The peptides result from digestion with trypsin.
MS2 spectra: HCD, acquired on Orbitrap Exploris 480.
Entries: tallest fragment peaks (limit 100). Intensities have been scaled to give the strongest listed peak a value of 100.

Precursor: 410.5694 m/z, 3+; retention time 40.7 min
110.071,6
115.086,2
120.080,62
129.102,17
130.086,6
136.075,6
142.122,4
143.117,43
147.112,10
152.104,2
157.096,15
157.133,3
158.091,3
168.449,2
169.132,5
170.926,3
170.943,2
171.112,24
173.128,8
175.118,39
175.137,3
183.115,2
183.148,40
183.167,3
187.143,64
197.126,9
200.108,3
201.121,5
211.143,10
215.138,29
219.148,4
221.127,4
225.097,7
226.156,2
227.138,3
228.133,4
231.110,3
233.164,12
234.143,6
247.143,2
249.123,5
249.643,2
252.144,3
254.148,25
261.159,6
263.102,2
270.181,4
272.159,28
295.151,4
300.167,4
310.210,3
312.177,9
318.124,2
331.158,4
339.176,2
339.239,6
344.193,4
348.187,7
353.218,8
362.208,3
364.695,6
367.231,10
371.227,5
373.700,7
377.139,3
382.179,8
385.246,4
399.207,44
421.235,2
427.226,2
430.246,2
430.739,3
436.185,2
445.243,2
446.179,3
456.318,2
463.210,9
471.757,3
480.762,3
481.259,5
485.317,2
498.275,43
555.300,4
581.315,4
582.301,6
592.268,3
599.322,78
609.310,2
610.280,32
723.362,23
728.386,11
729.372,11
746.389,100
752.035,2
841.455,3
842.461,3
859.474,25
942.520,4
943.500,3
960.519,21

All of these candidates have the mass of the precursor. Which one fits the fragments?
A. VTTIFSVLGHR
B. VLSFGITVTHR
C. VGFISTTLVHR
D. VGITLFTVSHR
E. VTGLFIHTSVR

D, sequence VGITLFTVSHR. Series b and y, matched ions: 3 for A, 2 for B, 3 for C, 17 for D and 7 for E.

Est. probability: 99%
Ions assigned:
m/z 746.39: y6+
m/z 599.32: y5+
m/z 187.14: int(IT-CO)
m/z 120.08: imm(F)
m/z 399.21: y3+
m/z 143.12: int(GI-CO)
m/z 498.28: y4+
m/z 175.12: y1+
m/z 215.14: int(IT)
m/z 272.16: int(GIT)
m/z 254.15: int(GIT-H2O)
m/z 859.47: y7+
m/z 171.11: int(GI)
m/z 960.52: y8+
m/z 129.10: a2+
m/z 157.10: b2+
m/z 233.16: int(LF-CO)
m/z 728.39: y6-H2O+
m/z 729.37: y6-NH3+
m/z 197.13: int(IT-H2O)
m/z 312.18: y2+
m/z 173.13: int(TV-CO)
m/z 353.22: b4-H2O+
m/z 382.18: y3-NH3+
m/z 373.70: y6++
m/z 225.10: int(SH)
m/z 582.30: y5-NH3+
m/z 364.70: y6-H2O++
m/z 110.07: imm(H)
m/z 261.16: int(LF)
m/z 249.12: int(FT)
m/z 371.23: b4+
m/z 201.12: int(TV)
m/z 221.13: int(FT-CO)
m/z 270.18: b3+
m/z 300.17: y5++
m/z 295.15: y2-NH3+
m/z 344.19: int(TLF-H2O)
m/z 581.32: y5-H2O+
m/z 942.52: y8-H2O+
m/z 480.76: y8++
m/z 362.21: int(TLF)
m/z 231.11: int(FT-H2O)
m/z 158.09: y1-NH3+
m/z 943.50: y8-NH3+
m/z 841.46: y7-H2O+
m/z 200.11: y3++
m/z 471.76: y8-H2O++
m/z 430.25: y7++
m/z 421.24: y7-H2O++
m/z 249.64: y4++